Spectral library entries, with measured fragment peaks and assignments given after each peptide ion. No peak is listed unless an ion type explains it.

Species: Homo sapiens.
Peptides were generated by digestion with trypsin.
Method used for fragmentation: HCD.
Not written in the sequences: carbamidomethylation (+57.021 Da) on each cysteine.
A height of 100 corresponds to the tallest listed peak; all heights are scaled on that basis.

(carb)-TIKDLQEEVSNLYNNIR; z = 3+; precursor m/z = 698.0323
136.076 / 13 [imm(Y)]
145.061 / 7 [b1]
175.119 / 27 [y1]
201.123 / 5 [int DL-CO]
202.082 / 13 [int SN]
229.118 / 5 [int DL]
240.134 / 9 [b2-H2O]
241.082 / 11 [int EE-H2O]
259.092 / 13 [int EE]
278.113 / 5 [int YN]
288.203 / 7 [y2]
315.166 / 6 [int SNL]
357.176 / 4 [int DLQ]
357.212 / 6 [int IKD]
371.708 / 6 [b6²⁺]
385.221 / 5 [y3-NH3]
392.158 / 5 [int YNN]
402.245 / 10 [y3]
436.229 / 5 [b7²⁺]
485.271 / 7 [int KDLQ]
486.219 / 5 [int DLQE]
499.261 / 6 [y4-NH3]
501.266 / 17 [b4]
516.288 / 41 [y4]
614.351 / 16 [b5]
662.325 / 7 [y5-NH3]
679.351 / 100 [y5]
742.409 / 17 [b6]
792.435 / 33 [y6]
871.451 / 15 [b7]
889.452 / 9 [y7-NH3]
906.478 / 33 [y7]
959.474 / 5 [b16²⁺]
976.484 / 23 [y8-NH3]
993.510 / 63 [y8]
1000.494 / 15 [b8]
1075.554 / 6 [y9-NH3]
1092.579 / 17 [y9]
Estimated probability: 0.99

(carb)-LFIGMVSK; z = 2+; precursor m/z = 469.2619
120.081 / 61 [imm(F)]
129.102 / 100 [a1]
130.086 / 5 [y1-NH3]
147.113 / 16 [y1]
157.097 / 50 [b1]
161.074 / 7 [int GM-CO]
171.113 / 5 [int IG]
187.108 / 6 [int VS]
189.069 / 14 [int GM]
203.121 / 4 [int MV-CO]
216.134 / 13 [y2-H2O]
231.116 / 2 [int MV]
233.164 / 50 [int FI-CO]
234.144 / 63 [y2]
261.159 / 21 [int FI]
288.137 / 15 [int GMV]
302.153 / 25 [int IGM]
304.165 / 20 [b2]
315.203 / 5 [y3-H2O]
318.146 / 2 [int MVS]
318.181 / 28 [int FIG]
333.213 / 34 [y3]
375.169 / 7 [int GMVS]
401.222 / 7 [int IGMV]
417.249 / 4 [b3]
449.221 / 8 [int FIGM]
464.253 / 12 [y4]
474.271 / 4 [b4]
503.264 / 4 [y5-H2O]
521.274 / 84 [y5]
616.348 / 4 [y6-H2O]
634.358 / 60 [y6]
781.427 / 34 [y7]
Estimated probability: 0.99